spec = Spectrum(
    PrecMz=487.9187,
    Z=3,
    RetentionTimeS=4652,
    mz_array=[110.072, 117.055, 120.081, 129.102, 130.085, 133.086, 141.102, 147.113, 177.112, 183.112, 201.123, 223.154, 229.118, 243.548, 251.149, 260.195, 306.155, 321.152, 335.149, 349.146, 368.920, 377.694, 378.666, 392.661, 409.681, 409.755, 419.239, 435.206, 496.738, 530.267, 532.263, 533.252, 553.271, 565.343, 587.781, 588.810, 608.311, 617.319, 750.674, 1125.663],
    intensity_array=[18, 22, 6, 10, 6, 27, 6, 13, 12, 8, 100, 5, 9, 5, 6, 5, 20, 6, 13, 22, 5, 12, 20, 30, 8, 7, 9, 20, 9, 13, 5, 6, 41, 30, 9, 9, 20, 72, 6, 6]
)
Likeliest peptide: DLGLAFEIPAHIK with a calcium ion in place of two protons (+37.947 Da); the site is not settled
Confidence: 90%
From protein: ATP-dependent RNA helicase DDX1 (Ddx1, Q91VR5)
Location: 211-223
Taxon: Mus musculus
Neutral mass: 1460.734 Da
Annotated peaks: y_1 +K 147.113; y_2 +I 260.195; y_5 +PAH 565.343; y_8^2 +FE(+37.95)I 496.738; y_9^2 +A 532.263; y_10^2 +L 588.810; b_2 +DL 229.118; b_6 617.319; y_1-H2O 129.102; y_1-NH3 130.085; y_11-H2O^2 608.311; a_2 201.123; internal-HI-CO 223.154; internal-HI 251.149; internal-PAH 306.155; internal-IPAH 419.239; imm(H) 110.072; imm(F) 120.081

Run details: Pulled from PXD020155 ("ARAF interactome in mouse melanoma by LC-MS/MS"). Taxonomy: Mus musculus. The study asks which proteins bind ARAF in NRAS-mutated mouse melanoma cells. Endogenous ARAF was immunoprecipitated from ARAF-only cells (BRAF and CRAF double knockout, 5 replicates) and from control cells with shRNA knockdown of ARAF (4 replicates). The immune complexes were compared by label-free quantitative LC-MS/MS. Recorded for this sample: strain: NRAS-mutated mouse melanoma cells; material: cultured melanoma cells; medium: HAM F-12 with 10% fetal bovine serum; extract: anti-ARAF immunoprecipitation, on-bead tryptic digest. The proteins had been digested by trypsin. Acquired on Q Exactive HF-X with HCD.